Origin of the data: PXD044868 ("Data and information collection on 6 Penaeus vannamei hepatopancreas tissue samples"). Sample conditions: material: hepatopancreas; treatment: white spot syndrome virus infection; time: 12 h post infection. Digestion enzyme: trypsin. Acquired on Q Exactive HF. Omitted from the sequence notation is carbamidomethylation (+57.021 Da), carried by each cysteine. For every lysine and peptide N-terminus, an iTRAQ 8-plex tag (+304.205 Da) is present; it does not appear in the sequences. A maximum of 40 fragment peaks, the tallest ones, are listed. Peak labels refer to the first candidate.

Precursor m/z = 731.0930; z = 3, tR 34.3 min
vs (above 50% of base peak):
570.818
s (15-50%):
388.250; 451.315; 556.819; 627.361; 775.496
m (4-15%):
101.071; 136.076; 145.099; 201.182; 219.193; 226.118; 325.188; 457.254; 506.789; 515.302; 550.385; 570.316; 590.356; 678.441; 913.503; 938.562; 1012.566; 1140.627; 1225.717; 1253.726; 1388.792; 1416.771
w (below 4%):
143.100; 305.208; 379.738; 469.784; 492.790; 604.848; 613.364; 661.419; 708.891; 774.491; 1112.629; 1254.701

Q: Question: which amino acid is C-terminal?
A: The residue is lysine (K).

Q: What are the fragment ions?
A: 451.315 (y(1)); 550.385 (y(2)); 678.441 (y(3)); 775.496 (y(4)); 388.250 (y(4)²⁺); 938.562 (y(5)); 469.784 (y(5)²⁺); 590.356 (b(2)); 913.503 (b(5)); 457.254 (b(5)²⁺); 1012.566 (b(6)); 506.789 (b(6)²⁺); 1140.627 (b(7)); 570.818 (b(7)²⁺); 1253.726 (b(8)); 627.361 (b(8)²⁺); 1416.771 (b(9)); 708.891 (b(9)²⁺); 661.419 (y(3)-NH3); 379.738 (y(4)-NH3²⁺); 1112.629 (a(7)); 1225.717 (a(8)); 226.118 (int(PQ)); 325.188 (int(PQV)); 101.071 (immonium Q); 136.076 (immonium Y)

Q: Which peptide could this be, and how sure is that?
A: REPPEVQIYPQVK, probability 99%